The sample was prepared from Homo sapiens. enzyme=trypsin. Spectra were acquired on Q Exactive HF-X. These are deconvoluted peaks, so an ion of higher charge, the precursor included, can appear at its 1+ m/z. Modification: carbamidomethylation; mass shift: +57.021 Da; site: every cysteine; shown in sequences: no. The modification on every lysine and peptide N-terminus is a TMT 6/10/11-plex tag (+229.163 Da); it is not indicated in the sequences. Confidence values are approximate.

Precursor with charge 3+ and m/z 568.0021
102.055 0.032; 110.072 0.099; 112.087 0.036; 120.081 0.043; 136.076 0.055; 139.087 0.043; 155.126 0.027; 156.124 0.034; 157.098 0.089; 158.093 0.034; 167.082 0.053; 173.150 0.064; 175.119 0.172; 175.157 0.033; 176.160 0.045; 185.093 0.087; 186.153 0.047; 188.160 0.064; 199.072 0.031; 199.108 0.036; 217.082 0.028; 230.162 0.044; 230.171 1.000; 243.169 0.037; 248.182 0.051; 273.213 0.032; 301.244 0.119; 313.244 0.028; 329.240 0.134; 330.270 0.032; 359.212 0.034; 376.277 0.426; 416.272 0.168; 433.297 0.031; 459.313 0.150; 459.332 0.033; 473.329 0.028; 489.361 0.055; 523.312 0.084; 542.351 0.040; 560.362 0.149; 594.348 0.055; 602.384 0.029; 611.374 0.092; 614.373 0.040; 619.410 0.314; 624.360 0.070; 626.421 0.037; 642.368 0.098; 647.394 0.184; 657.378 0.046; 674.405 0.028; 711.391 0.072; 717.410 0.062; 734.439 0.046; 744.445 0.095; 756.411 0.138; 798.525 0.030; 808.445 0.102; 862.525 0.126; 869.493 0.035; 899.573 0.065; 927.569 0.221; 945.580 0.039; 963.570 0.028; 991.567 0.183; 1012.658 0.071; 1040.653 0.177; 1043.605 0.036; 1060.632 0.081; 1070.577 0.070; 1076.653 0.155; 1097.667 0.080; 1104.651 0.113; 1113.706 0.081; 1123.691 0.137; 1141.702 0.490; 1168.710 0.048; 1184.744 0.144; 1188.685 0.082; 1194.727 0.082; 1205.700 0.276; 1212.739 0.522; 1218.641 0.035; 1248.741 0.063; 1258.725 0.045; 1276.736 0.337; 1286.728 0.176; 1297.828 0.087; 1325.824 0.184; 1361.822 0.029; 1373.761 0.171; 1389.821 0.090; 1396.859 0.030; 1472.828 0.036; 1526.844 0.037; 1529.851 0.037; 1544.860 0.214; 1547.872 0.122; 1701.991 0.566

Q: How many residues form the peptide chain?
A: Its length is 11 residues.

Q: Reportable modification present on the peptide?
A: No, none to report.

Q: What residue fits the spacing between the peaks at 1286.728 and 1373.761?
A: Peak-to-peak difference 87.033; matches serine (S), residue mass 87.032.

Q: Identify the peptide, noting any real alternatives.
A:
1. VSPENLVDKSR | 99%

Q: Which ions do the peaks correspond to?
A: imm. E 102.06, imm. R-17 112.09, y1-17 158.09, y1 175.12, whole tag 230.17, a1 301.24, b1 329.24, y4-17^2 359.21, b2 416.27, y3-17 602.38, a4 614.37, y3 619.41, b4-18 624.36, b4 642.37, y4-17 717.41, y4 734.44, b5 756.41, b6 869.49, y7-17 1043.61, y7 1060.63, y9 1286.73, y10 1373.76, precursor 1701.99

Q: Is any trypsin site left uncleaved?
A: Cleavage did not occur after K9; the total is 1.

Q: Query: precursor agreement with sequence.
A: Calculation gives m/z 568.0015, hence an error of +1.1 ppm.